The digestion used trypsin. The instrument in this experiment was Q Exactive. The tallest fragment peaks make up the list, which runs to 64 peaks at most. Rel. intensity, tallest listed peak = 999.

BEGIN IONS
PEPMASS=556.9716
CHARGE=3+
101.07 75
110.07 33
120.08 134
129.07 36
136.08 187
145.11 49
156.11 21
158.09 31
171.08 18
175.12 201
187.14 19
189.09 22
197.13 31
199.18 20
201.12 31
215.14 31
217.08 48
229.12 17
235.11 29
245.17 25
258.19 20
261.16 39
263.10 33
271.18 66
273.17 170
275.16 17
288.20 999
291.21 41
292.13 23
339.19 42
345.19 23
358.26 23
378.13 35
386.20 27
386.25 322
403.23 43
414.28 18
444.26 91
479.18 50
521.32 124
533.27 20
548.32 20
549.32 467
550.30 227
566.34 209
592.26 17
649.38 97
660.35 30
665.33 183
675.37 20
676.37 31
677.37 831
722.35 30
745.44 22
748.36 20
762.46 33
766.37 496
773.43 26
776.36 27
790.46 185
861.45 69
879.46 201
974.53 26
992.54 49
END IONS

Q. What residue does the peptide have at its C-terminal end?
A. Arginine (R).

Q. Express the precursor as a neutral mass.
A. The value is 1667.893 Da, the product of (m/z − 1.00728) and 3.

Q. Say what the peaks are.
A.
101.07,imm Q
120.08,imm F
136.08,imm Y
145.11,cleaved tag
158.09,y1-NH3
175.12,y1
187.14,internal LT-CO
189.09,internal TD-CO
197.13,internal LT-H2O
201.12,internal DI-CO
215.14,internal LT
217.08,internal TD
229.12,internal DI
235.11,internal DF-CO
245.17,a1
263.10,internal DF
271.18,y2-NH3
273.17,b1
288.20,y2
292.13,internal YQ
358.26,a2
378.13,internal DFD
386.20,y3-NH3
386.25,b2
403.23,y3
479.18,internal TDFD
521.32,a3
533.27,y4-NH3
549.32,b3
550.30,y4
649.38,a4
660.35,b4-NH3
665.33,y5
677.37,b4
748.36,y6-H2O
762.46,a5
766.37,y6
773.43,b5-NH3
790.46,b5
861.45,y7-H2O
879.46,y7
974.53,y8-H2O
992.54,y8

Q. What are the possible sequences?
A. [iTRAQ4plex]-QLYQILTDFDIR
Reliability: 99%
Other candidates: -

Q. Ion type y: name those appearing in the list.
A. y1, y2, y3, y4, y5, y6, y7 and y8.

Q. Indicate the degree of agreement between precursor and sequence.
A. The m/z should be 556.9741 in theory, so the error is -4.5 ppm.